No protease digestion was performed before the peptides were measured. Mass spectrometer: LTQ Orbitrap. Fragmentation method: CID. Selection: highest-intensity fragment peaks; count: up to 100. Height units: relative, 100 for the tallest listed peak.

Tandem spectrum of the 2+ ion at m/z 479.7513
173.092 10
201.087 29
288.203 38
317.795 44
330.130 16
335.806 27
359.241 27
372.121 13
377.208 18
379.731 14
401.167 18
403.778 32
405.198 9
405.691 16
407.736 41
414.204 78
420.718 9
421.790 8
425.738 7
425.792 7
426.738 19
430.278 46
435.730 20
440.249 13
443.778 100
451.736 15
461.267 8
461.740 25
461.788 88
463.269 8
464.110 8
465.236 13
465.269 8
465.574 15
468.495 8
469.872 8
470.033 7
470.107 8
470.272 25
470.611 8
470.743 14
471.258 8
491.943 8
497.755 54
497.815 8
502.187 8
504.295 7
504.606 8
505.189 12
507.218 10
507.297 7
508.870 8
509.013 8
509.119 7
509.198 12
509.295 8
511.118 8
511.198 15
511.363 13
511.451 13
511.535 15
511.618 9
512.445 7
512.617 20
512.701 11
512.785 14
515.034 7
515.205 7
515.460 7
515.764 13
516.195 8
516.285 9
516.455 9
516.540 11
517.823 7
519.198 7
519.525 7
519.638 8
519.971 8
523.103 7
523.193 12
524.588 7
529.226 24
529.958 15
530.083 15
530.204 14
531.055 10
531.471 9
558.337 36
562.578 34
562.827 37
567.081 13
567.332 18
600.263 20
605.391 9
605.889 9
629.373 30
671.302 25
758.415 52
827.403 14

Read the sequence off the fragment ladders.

The 2+ precursor at m/z 479.7513 corresponds to a neutral mass of 957.488 Da.

From the C-terminus, the y series, with water plus one proton (19.018) as its origin:
y2 288.203: +269.185 = possibly L/I + R
y3 359.241: +71.038 = A
y4 430.278: +71.037 = A
y5 558.337: +128.059 = Q
y6 629.373: +71.036 = A
y7 758.415: +129.042 = E
Final y -> MH+: 200.08 = possibly A + E, or C + P

b ions, from the N-terminus, starting at a proton (1.007):
b2 201.087: +200.080 = possibly A + E, or C + P
b3 330.130: +129.043 = E
b4 401.167: +71.037 = A
b5 529.226: +128.059 = Q
b6 600.263: +71.037 = A
b7 671.302: +71.039 = A
b8 827.403: +156.101 = R
From the last b ion to the whole peptide (MH+ - H2O): 113.08 = L/I

Result: <gap 200.080>EAQAARL, incomplete where a mass is shown. L = Leu or Ile.

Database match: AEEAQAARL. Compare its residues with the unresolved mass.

AE accounts for the 200.080 gap (calc. 200.080).
Whole peptide: calculated 957.488 Da, measured 957.488.

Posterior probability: 0.99
Ion assignments: 173.09 a2 | 201.09 b2 | 288.20 y2 | 330.13 b3 | 359.24 y3 | 401.17 b4 | 405.20 b8-H2O^2 | 405.69 b8-NH3^2 | 414.20 b8^2 | 430.28 y4 | 470.74 precursor-H2O^2 | 529.23 b5 | 558.34 y5 | 600.26 b6 | 629.37 y6 | 671.30 b7 | 758.42 y7 | 827.40 b8